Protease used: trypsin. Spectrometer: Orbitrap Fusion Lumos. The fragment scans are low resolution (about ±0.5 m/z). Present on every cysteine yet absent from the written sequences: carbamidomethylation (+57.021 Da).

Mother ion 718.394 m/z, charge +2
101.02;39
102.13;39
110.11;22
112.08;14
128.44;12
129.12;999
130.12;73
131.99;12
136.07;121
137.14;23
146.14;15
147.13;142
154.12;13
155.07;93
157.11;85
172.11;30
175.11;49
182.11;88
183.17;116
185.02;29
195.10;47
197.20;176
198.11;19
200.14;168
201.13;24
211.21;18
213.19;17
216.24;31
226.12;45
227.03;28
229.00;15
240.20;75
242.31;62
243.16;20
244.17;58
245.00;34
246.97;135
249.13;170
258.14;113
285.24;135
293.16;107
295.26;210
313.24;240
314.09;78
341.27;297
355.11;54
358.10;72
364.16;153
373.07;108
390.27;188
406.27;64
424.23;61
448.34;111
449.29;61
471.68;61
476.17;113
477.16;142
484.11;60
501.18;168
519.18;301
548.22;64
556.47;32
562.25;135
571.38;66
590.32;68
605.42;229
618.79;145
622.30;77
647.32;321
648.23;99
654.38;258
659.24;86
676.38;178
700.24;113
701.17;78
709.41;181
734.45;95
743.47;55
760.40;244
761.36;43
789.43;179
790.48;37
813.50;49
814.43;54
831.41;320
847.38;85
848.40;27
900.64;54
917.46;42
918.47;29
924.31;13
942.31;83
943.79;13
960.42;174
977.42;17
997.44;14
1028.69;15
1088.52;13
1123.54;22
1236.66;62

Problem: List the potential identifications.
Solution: KALYEALKENEK
Confidence: 0.99
Lower-ranked matches: nothing close

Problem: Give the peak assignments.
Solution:
ion	m/z
a1	101.02
y1-H2O	129.12
Y immonium	136.07
y1	147.13
a2	172.11
b2-H2O	182.11
b2-NH3	183.17
b2	200.14
y2-H2O	258.14
a3	285.24
b3-H2O	295.26
b3	313.24
y3-NH3	373.07
y3	390.27
a4	448.34
b4	476.17
y4-H2O	501.18
y4	519.18
y9^2	562.25
b5	605.42
y10^2	618.79
y5	647.32
y5 isotope	648.23
y11^2	654.38
b6-NH3	659.24
b6	676.38
p-H2O^2	709.41
y6-NH3	743.47
y6	760.40
y6 isotope	761.36
b7	789.43
b7 isotope	790.48
y7-H2O	813.50
y7-NH3	814.43
y7	831.41
b8-NH3	900.64
b8	917.46
b8 isotope	918.47
y8	960.42
y9	1123.54
y10	1236.66

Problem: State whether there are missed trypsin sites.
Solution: missed=2; after K1 and K8.